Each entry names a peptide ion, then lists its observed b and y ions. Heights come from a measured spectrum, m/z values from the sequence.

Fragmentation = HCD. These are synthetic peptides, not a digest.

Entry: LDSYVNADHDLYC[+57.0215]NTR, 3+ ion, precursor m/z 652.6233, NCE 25
[864.376, 100] y14²⁺
[739.328, 46] y12²⁺
[921.889, 45] y15²⁺
[689.794, 31] y11²⁺
[229.118, 29] b2
[820.860, 20] y13²⁺
[316.150, 6] b3
[632.772, 6] y10²⁺
[713.304, 5] y5
[550.240, 4] y4
[941.415, 4] y7
[1078.474, 3] y8
[539.740, 3] y8²⁺
[597.254, 2] y9²⁺
[826.388, 2] y6
[175.119, 2] y1
[1193.500, 2] y9
[1378.580, 1] y11
[578.282, 1] b5
[390.210, 1] y3
[479.214, 1] b4
[1264.537, 1] y10

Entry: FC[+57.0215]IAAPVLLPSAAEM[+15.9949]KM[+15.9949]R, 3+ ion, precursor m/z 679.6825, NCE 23
[737.891, 100] y13²⁺
[808.929, 97] y15²⁺
[865.471, 92] y16²⁺
[308.106, 74] b2
[773.410, 45] y14²⁺
[421.190, 26] b3
[563.265, 19] b5
[1052.486, 15] y9
[492.228, 14] b4
[526.747, 7] y9²⁺
[872.470, 4] b8
[639.831, 4] y11²⁺
[583.289, 4] y10²⁺
[945.486, 3] y17²⁺
[1165.570, 2] y10
[689.365, 2] y12²⁺
[759.386, 2] b7
[175.119, 1] y1
[858.447, 1] b16²⁺

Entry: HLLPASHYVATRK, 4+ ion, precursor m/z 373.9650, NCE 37
[251.150, 100] b2
[364.234, 55] b3
[737.430, 47] y6
[475.299, 38] y4
[574.367, 35] y5
[147.113, 27] y1
[437.748, 11] y7²⁺
[404.262, 10] y3
[303.214, 4] y2
[619.356, 4] b6
[378.711, 3] b7²⁺
[565.309, 3] y10²⁺
[874.489, 2] y7

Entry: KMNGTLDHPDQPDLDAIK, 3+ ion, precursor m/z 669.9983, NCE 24
[556.285, 100] y10²⁺
[874.926, 86] y16²⁺
[940.446, 68] y17²⁺
[897.425, 62] b8
[555.256, 34] b10²⁺
[931.441, 30] b17²⁺
[725.325, 28] b13²⁺
[619.285, 26] b11²⁺
[147.113, 14] y1
[449.216, 14] b8²⁺
[771.425, 14] y7
[839.380, 14] b15²⁺
[1111.563, 13] y10
[624.815, 10] y11²⁺
[760.366, 8] b7
[559.345, 8] y5

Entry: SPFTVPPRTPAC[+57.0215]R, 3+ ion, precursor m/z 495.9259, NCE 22
[477.751, 100] y8²⁺
[651.343, 96] y11²⁺
[577.809, 71] y10²⁺
[527.285, 37] y9²⁺
[185.092, 18] b2
[332.160, 10] b3
[532.277, 8] b5
[433.208, 7] b4
[175.119, 5] y1
[699.869, 2] y12²⁺
[441.745, 2] b8²⁺
[492.269, 2] b9²⁺
[429.224, 2] y7²⁺
[656.329, 1] b12²⁺

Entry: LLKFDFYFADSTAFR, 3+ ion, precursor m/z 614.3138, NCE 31
[696.331, 100] y6
[767.368, 87] y7
[581.304, 70] y5
[927.497, 37] b7
[494.272, 30] y4
[914.437, 29] y8
[764.434, 29] b6
[393.224, 27] y3
[175.119, 14] y1
[322.187, 10] y2
[617.366, 8] b5
[227.175, 7] b2
[1074.566, 6] b8
[807.883, 5] y13²⁺
[502.339, 4] b4
[457.722, 4] y8²⁺
[464.252, 4] b7²⁺
[355.270, 2] b3
[1077.500, 2] y9
[382.721, 2] b6²⁺
[674.335, 2] b11²⁺
[537.787, 2] b8²⁺
[291.156, 1] y5²⁺
[247.640, 1] y4²⁺
[864.425, 1] y14²⁺
[630.819, 1] b10²⁺
[309.186, 1] b5²⁺
[1145.603, 1] b9
[1260.630, 1] b10
[384.188, 1] y7²⁺
[348.669, 1] y6²⁺
[1339.595, 1] y11
[1224.568, 1] y10

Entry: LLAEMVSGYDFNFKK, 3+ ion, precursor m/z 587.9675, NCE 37
[1105.531, 100] y9
[147.113, 77] y1
[227.175, 66] b2
[1018.499, 41] y8
[683.388, 36] y5
[798.414, 34] y6
[1204.600, 25] y10
[275.208, 24] y2
[536.319, 22] y4
[422.276, 21] y3
[961.478, 16] y7
[553.269, 13] y9²⁺
[1335.640, 11] y11
[298.213, 10] b3
[427.255, 9] b4
[342.197, 9] y5²⁺
[509.753, 6] y8²⁺

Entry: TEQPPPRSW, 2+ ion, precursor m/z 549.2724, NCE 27
[739.389, 100] y6
[370.198, 26] y6²⁺
[642.336, 20] y5
[231.098, 19] b2
[359.156, 17] b3
[321.672, 8] y5²⁺
[545.283, 7] y4
[867.447, 7] y7
[434.227, 2] y7²⁺
[292.129, 2] y2
[448.230, 1] y3
[456.209, 1] b4
[205.097, 1] y1
[806.416, 1] b7
[893.448, 1] b8
[498.749, 1] y8²⁺

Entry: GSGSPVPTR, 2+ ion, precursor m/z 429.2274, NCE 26
[569.341, 100] y5
[373.219, 32] y3
[285.174, 26] y5²⁺
[289.114, 15] b4
[713.394, 13] y7
[145.061, 13] b2
[472.288, 5] y4
[656.373, 4] y6
[328.690, 4] y6²⁺
[175.119, 2] y1
[485.235, 1] b6
[202.082, 1] b3
[276.167, 1] y2
[357.201, 1] y7²⁺